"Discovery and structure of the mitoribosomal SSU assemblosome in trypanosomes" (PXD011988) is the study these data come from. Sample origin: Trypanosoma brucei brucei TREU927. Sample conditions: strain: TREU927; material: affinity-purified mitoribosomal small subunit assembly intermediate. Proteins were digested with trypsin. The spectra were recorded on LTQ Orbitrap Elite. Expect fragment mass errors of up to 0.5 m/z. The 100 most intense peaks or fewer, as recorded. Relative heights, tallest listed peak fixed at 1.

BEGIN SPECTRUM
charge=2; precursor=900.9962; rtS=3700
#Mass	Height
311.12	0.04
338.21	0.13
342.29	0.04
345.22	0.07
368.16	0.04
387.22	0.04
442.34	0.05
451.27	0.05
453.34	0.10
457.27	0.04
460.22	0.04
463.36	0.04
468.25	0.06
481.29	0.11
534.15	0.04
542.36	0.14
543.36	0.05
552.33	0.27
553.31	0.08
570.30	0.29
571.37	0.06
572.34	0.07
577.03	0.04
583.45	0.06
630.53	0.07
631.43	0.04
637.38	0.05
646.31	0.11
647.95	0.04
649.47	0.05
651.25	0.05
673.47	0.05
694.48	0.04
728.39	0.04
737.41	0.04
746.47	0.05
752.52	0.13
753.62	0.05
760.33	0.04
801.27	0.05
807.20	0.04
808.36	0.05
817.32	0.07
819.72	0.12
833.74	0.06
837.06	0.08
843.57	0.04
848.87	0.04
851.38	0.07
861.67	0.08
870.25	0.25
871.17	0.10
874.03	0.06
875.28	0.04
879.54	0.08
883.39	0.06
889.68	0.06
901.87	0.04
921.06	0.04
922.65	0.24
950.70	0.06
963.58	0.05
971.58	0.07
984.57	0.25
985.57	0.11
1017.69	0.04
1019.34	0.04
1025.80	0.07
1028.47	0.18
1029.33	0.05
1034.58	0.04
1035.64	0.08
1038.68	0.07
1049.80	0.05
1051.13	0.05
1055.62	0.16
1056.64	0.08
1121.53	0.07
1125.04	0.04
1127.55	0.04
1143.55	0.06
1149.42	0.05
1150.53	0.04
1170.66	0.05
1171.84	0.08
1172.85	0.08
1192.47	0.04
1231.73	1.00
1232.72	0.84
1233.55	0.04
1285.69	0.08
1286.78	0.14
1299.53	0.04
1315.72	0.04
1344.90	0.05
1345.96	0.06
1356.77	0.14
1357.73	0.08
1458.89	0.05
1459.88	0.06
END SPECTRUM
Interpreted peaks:
338.21 → y(2) +YR
453.34 → y(3) +D
752.52 → y(6) +TVV
922.65 → y(8) +AV
1035.64 → y(9) +I
1231.73 → y(11) +PV
1344.90 → y(12) +L
1458.89 → y(14) +GG
457.27 → b(6)
570.30 → b(7) +L
879.54 → b(10) +PVI
950.70 → b(11) +A
1017.69 → y(9)-H2O
649.47 → b(8)-H2O
861.67 → b(10)-H2O
542.36 → a(7)
552.33 → y(4) or b(7)-H2O
571.37 → b(7) 13C
753.62 → y(6) 13C
1232.72 → y(11) 13C
1459.88 → y(14) 13C
Peptide matches:
#1 AEAAGGLPVIAVTVVDYR (99%)
Mods: none | Monoisotopic mass: 1799.9781 Da | Explained intensity: 42% | From protein: DNA photolyase, putative (Tb11.01.4170, Q382U6) | Protein positions: 231-248 | Neutral mass: 1799.978 Da